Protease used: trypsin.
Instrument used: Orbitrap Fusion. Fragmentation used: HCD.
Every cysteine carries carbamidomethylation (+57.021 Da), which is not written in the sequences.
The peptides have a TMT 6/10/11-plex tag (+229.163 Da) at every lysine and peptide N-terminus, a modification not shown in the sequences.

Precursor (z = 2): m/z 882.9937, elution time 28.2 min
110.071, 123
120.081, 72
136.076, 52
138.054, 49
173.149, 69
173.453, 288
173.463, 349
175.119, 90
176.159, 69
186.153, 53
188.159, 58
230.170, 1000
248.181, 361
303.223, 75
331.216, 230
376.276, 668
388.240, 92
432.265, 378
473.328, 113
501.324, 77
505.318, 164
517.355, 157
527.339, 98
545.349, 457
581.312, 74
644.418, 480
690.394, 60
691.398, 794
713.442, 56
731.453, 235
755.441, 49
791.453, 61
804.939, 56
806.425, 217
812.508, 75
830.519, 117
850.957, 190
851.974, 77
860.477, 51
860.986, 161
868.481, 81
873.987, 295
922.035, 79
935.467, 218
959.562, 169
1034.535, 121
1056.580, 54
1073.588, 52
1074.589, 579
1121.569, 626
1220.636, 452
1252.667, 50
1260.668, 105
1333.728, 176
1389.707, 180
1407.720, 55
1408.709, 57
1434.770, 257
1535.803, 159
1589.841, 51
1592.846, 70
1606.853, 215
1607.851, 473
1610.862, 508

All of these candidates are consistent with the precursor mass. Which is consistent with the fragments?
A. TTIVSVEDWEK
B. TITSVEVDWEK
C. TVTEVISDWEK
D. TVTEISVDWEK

Candidate A. How many b and y ions match? 20 for A, 15 for B, 10 for C and 11 for D.

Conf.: secure, 99%
Matched peaks:
376.276: y1
505.318: y2
691.398: y3
806.425: y4
935.467: y5
1034.535: y6
1121.569: y7
1220.636: y8
1333.728: y9
1434.770: y10
331.216: b1
432.265: b2
545.349: b3
644.418: b4
731.453: b5
830.519: b6
959.562: b7
1074.589: b8
1260.668: b9
1389.707: b10
527.339: b3-H2O
713.442: b5-H2O
812.508: b6-H2O
1056.580: b8-H2O
303.223: a1
517.355: a3
873.987: prec-H2O²⁺
230.170: tag ion